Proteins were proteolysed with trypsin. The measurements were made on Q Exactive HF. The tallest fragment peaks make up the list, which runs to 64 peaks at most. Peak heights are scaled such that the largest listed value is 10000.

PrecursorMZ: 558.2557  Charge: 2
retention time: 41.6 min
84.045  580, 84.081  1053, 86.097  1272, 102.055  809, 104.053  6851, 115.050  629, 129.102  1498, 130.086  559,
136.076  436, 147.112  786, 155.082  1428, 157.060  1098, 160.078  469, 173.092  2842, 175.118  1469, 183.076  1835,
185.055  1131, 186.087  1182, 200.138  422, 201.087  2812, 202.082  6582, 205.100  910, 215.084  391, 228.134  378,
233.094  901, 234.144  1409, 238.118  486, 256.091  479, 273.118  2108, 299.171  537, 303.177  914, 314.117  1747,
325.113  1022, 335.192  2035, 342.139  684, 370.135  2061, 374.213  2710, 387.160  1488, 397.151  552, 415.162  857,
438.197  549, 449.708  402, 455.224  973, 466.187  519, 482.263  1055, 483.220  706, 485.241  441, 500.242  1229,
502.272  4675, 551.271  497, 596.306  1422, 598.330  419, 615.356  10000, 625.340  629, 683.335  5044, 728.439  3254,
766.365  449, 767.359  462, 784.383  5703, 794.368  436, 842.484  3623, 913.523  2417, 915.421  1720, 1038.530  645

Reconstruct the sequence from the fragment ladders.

The neutral mass calculated from the precursor m/z 558.2557 and charge 2+ is 1114.497 Da.

y series (read from the C-terminus; start 19.018, water plus a proton):
y1 147.112: +128.094 = K
y2 234.144: +87.032 = S
y3 335.192: +101.048 = T
y4 482.263: +147.071 = F
y5 596.306: +114.043 = N
y6 683.335: +87.029 = S
y7 784.383: +101.048 = T
y8 915.421: +131.038 = M
Interval from the last y ion to the full peptide (MH+): 200.08 = a gap that could be A + E

That gives (200.08 Da)MTSNFTSK; these steps do not settle the rest.

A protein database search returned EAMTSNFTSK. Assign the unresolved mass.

EA accounts for the 200.08 gap (calc. 200.080).
Whole peptide: calculated 1114.496 Da, measured 1114.497.

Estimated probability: 0.99
Peak identities:
imm. M: 104.053
y7: 784.383
y6: 683.335
a2: 173.092
b2: 201.087
y3: 335.192
b2-18: 183.076
b3-18: 314.117
y8: 915.421
y1-18: 129.102
y5: 596.306
y2: 234.144
y4: 482.263
imm. K-17: 84.081
b4-18: 415.162
a1: 102.055
y1: 147.112
imm. E-18: 84.045
y1-17: 130.086
y7-17: 767.359
y7-18: 766.365
Likely co-fragmented peptide: SNANILQAQR [z=2] - y1 175.118, b2 202.082, b3 273.118, y2 303.177, y3 374.213, b4 387.160, b5 500.242, y4 502.272, y5 615.356, y6 728.439, y7 842.484, y8 913.523